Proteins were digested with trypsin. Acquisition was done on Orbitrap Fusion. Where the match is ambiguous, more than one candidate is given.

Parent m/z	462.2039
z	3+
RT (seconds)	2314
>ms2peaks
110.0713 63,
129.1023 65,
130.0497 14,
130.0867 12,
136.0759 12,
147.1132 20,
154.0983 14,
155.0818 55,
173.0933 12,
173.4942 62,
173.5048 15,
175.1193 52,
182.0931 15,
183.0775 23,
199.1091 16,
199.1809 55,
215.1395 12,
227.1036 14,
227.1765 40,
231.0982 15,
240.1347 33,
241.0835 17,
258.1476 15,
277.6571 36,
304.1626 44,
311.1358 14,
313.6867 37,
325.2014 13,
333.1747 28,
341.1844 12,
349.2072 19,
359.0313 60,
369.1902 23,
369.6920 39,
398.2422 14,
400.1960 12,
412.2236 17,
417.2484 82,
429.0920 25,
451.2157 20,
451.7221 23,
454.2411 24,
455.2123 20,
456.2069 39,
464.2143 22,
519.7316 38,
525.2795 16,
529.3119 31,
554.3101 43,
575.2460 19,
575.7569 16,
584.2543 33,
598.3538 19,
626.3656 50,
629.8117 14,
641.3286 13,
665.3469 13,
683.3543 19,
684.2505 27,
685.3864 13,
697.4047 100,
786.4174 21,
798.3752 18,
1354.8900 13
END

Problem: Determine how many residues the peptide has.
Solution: 11 residues long.

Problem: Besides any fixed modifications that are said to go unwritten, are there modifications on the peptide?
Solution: Negative.

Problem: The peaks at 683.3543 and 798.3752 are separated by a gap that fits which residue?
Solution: The observed gap, 115.0209, agrees with the residue mass of aspartate (D), 115.0269.

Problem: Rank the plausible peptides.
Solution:
  QAEEEDEHLER (confidence 99%)

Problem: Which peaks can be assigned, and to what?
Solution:
175.1193  y1
304.1626  y2
417.2484  y3
554.3101  y4
277.6571  y4 2+
683.3543  y5
798.3752  y6
464.2143  y7 2+
665.3469  y5-H2O
333.1747  y5-H2O 2+
455.2123  y7-H2O 2+
519.7316  y8-H2O 2+
584.2543  y9-H2O 2+
182.0931  b2-H2O
183.0775  b2-NH3
311.1358  b3-H2O
684.2505  b6-H2O
456.2069  prec-H2O 3+
110.0713  immonium H

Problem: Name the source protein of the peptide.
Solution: EH domain-binding protein 1 (EHBP1, Q8NDI1), residues 1202 to 1212.

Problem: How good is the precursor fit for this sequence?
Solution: The calculated value is m/z 462.2040, and the resulting error is -0.3 ppm.